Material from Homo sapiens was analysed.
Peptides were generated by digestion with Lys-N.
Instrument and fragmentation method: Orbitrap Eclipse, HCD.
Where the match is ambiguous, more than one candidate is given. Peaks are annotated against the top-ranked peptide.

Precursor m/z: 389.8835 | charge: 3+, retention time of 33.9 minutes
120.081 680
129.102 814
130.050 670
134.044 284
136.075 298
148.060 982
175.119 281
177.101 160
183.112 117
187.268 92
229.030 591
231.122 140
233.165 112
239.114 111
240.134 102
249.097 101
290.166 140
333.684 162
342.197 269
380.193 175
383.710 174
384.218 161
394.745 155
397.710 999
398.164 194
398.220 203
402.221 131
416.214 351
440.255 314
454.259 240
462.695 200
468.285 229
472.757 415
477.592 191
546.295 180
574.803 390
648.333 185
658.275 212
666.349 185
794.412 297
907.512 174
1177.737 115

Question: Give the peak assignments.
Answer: 148.060 is y_1 +E, 290.166 is b_5++, 666.349 is b_6 +S, 333.684 is b_6++, 794.412 is b_7 +Q, 397.710 is b_7++, 907.512 is b_8 +L, 454.259 is b_8++, 130.050 is y_1-H2O, 240.134 is b_2-H2O

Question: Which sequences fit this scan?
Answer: KEAIHSQLLE, 99%

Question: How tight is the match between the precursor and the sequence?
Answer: The error is -0.7 ppm relative to the theoretical m/z of 389.8838.

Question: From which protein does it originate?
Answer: Prefoldin subunit 1 (PFDN1, O60925), residues 73 to 82.

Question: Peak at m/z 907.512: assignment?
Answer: m/z 907.512: b_8, the first 8 residues (KEAIHSQL), charge 1+.